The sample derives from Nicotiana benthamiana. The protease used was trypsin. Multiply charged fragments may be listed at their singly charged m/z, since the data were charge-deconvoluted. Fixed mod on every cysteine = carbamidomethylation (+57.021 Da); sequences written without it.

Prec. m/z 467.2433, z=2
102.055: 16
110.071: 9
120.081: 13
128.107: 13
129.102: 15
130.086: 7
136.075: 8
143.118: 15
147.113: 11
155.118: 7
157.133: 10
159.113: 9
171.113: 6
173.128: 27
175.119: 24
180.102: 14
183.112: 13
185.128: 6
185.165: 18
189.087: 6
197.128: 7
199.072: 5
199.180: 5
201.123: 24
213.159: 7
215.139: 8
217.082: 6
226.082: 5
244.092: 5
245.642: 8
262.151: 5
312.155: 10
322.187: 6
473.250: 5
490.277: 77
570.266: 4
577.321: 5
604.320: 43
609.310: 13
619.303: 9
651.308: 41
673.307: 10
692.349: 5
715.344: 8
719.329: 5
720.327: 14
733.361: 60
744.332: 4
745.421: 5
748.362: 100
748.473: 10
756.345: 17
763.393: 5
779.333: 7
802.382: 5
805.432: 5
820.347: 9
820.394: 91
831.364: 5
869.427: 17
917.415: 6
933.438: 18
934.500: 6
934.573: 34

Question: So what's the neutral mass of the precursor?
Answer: Neutral mass = 2 × (m/z − 1.00728) = 932.472 Da.

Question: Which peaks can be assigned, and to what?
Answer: 820.394 (y(7)), 490.277 (y(4)), 733.361 (y(6)), 604.320 (y(5)), 173.128 (a(2)), 175.119 (y(1)), 201.123 (b(2)), 102.055 (E immonium), 183.112 (b(2)-H2O), 120.081 (F immonium), 312.155 (b(3)-H2O), 245.642 (y(4)^2), 189.087 (internal SE-CO), 217.082 (internal SE), 322.187 (y(2)), 802.382 (y(7)-H2O), 473.250 (y(4)-NH3), 226.082 (internal EN-H2O), 244.092 (internal EN), 199.072 (internal SE-H2O)

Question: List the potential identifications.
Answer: LSENPAFR
Confidence in the match: 99%

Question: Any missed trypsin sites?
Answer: No.